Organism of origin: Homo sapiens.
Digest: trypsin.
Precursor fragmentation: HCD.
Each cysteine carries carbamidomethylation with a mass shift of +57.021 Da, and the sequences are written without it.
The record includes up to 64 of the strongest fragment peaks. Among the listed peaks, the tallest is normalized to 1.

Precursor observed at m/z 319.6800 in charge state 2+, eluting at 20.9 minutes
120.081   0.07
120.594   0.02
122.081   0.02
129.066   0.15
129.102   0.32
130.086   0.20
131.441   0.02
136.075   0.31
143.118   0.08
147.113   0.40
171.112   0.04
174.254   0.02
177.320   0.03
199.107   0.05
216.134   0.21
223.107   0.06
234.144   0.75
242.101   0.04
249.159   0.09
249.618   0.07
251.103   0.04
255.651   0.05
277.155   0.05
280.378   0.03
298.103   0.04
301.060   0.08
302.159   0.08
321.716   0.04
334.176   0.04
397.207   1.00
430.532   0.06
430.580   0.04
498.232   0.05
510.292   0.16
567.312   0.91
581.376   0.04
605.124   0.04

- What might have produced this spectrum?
  AGIYSK, very likely

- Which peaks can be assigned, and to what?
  {"129.07": "b2", "129.10": "y1-H2O", "130.09": "y1-NH3", "136.08": "Y immonium", "143.12": "int GI-CO", "147.11": "y1", "171.11": "int GI", "216.13": "y2-H2O", "223.11": "int YS-CO", "234.14": "y2", "249.16": "int IY-CO", "251.10": "int YS", "255.65": "y4^2+", "277.16": "int IY", "334.18": "int GIY", "397.21": "y3", "510.29": "y4", "567.31": "y5"}